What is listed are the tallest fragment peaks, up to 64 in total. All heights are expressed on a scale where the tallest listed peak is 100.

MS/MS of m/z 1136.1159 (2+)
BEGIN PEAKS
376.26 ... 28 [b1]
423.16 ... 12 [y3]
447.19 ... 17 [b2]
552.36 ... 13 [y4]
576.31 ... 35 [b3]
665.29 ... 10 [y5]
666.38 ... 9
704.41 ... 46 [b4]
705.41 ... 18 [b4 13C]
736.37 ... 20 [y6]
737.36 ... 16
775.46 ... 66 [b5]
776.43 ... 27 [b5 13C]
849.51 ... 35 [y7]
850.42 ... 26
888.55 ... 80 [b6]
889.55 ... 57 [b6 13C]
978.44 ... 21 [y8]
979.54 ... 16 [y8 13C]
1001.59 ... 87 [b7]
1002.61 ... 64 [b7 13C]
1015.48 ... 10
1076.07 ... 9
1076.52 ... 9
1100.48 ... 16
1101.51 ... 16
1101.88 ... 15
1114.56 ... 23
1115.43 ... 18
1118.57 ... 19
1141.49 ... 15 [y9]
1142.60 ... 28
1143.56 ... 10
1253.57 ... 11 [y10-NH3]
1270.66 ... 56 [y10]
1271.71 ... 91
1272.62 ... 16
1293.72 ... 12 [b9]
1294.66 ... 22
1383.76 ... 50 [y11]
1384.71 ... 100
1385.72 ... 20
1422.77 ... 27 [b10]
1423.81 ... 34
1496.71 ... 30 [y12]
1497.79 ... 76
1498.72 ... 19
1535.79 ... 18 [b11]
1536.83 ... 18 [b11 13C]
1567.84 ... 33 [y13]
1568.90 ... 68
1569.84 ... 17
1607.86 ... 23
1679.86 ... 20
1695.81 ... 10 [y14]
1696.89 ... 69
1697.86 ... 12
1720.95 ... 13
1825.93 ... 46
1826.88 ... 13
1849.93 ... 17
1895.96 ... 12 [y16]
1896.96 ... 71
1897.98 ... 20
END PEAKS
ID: (tmtpro)-AAEQALIEYEIALETFR
ID confidence: very high
Molecular formula: C97[13C]7H164N22[15N]2O32
Precursor error: +2.4 ppm
Intensity explained: 49%
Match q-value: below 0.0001
Observed mass: 2270.217 Da
Stretches of unproven order: T15-R17

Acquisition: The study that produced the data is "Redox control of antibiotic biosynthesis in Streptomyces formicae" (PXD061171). The biological source of the sample is Streptomyces formicae. Sample conditions: material: whole-cell biomass; medium: SFM agar; time: 5 days growth. The peptides come from proteins digested with trypsin. MS/MS on Orbitrap Eclipse, fragmentation by CID. The fragment scans are low resolution (about ±0.5 m/z).